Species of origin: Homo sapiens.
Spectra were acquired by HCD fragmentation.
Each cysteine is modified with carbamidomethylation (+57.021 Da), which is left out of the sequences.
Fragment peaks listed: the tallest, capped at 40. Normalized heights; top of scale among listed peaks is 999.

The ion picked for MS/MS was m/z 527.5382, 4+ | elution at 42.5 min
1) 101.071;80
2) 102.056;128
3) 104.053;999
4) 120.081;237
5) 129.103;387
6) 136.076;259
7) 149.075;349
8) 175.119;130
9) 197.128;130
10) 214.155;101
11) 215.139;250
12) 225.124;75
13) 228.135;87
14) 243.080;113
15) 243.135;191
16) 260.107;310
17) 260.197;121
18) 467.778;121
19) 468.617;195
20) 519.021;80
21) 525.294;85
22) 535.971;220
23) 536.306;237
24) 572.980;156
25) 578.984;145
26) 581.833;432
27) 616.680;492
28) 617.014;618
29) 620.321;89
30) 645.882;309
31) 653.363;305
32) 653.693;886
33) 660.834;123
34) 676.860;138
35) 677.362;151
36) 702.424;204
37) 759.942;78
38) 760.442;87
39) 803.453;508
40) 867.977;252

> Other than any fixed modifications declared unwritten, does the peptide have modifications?
No, none to report.

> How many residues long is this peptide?
A total of 17 residues.

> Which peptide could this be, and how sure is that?
1. MQLESDLKLDRLETFLR [near certain, 99%]

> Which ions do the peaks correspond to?
y1 = 175.12 | y7^2 = 467.78 | y8^2 = 525.29 | y9^2 = 581.83 | y10^2 = 645.88 | y11^2 = 702.42 | y11^3 = 468.62 | y12^2 = 759.94 | y13^2 = 803.45 | y13^3 = 535.97 | y14^2 = 867.98 | y14^3 = 578.98 | y15^3 = 616.68 | b2 = 260.11 | y6-H2O = 760.44 | b2-NH3 = 243.08 | internal LE-CO = 215.14 | internal LE-H2O = 225.12 | internal LE = 243.14 | imm(Q) = 101.07 | imm(E) = 102.06 | imm(M) = 104.05 | imm(F) = 120.08 | y13^3 isotope = 536.31 | y15^3 isotope = 617.01

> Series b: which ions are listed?
b2.